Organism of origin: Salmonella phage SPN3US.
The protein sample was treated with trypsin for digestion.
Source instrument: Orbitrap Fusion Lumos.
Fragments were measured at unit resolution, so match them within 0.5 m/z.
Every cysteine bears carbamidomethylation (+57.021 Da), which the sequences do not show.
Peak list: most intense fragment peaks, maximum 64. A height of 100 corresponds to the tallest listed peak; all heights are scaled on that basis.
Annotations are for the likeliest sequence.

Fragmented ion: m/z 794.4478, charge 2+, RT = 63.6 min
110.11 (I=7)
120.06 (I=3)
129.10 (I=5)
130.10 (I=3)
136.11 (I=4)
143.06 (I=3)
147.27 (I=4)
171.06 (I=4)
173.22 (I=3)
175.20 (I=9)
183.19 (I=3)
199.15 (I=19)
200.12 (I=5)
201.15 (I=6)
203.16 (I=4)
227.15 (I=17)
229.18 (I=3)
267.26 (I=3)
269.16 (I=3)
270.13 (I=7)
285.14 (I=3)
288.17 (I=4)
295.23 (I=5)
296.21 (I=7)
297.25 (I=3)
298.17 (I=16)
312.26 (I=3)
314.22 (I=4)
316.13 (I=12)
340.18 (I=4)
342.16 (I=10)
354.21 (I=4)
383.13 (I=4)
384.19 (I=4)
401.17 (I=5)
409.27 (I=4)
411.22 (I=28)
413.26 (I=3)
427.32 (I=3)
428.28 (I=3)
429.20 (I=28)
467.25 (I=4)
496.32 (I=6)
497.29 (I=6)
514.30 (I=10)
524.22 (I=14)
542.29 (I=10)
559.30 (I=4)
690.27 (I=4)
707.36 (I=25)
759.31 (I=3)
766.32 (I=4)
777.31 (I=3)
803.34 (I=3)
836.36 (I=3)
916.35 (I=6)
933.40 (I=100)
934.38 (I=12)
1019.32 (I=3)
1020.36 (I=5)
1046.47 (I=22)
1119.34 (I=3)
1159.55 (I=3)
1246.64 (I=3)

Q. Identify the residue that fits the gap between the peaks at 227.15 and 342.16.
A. The observed gap, 115.01, agrees with the residue mass of aspartate (D), 115.03.

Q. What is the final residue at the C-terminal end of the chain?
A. The residue is arginine (R).

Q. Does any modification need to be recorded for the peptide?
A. No modification to report.

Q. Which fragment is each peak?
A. 175.20 [y1], 312.26 [y2], 383.13 [y3], 497.29 [y5], 707.36 [y7], 354.21 [y7^2+], 836.36 [y8], 933.40 [y9], 467.25 [y9^2+], 1046.47 [y10], 1159.55 [y11], 1246.64 [y12], 227.15 [b2], 342.16 [b3], 429.20 [b4], 542.29 [b5], 690.27 [y7-NH3], 916.35 [y9-NH3], 411.22 [b4-H2O], 199.15 [a2], 314.22 [a3], 401.17 [a4], 514.30 [a5], 524.22 [b5-H2O or y10^2+], 110.11 [imm(H)], 934.38 [y9 iso1]

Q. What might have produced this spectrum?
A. LIDSIIPEPLGGAHR
Assignment confidence: 0.99
Runners-up: none in contention

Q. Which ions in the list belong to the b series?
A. b2, b3, b4 and b5.

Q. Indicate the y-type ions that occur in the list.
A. y1, y2, y3, y5, y7, y8, y9, y10, y11 and y12.